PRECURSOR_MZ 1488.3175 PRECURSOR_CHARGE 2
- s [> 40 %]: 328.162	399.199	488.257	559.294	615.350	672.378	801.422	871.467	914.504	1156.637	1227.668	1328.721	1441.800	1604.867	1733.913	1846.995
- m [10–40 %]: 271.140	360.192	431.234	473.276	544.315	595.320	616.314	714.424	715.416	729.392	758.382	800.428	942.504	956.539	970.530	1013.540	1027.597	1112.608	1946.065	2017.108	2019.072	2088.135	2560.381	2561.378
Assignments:
431.234	y4
488.257	y5
559.294	y6
672.378	y7
801.422	y8
914.504	y9
1027.597	y10
1156.637	y11
1227.668	y12
1328.721	y13
1441.800	y14
1604.867	y15
1733.913	y16
1846.995	y17
1946.065	y18
2017.108	y19
2088.135	y20
2560.381	y24-H2O
360.192	int PVY
2561.378	y24-H2O 13C
Peptide call: IGVGAPVYMAAVLEYLTAEILELAGNAAR (0.90)
Chemical formula: C135H219N33O40S; Matched intensity: 60%; Backbone bonds with an ion: 17 of 28; Species: Mus musculus; Order taken from the database: I1-M9, N26-R29

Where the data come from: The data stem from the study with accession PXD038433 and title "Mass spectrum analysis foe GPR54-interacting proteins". Derived from Mus musculus. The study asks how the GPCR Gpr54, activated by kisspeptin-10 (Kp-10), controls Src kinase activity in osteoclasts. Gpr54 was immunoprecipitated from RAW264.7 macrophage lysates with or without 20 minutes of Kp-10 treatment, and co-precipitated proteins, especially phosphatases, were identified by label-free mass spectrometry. The sample: strain: RAW264.7; material: macrophage cell line whole-cell lysate; time: 20 minutes; extract: anti-Gpr54 immunoprecipitation, on-bead tryptic digest. Cleavage enzyme: trypsin. How were the spectra acquired? On Q Exactive, using HCD.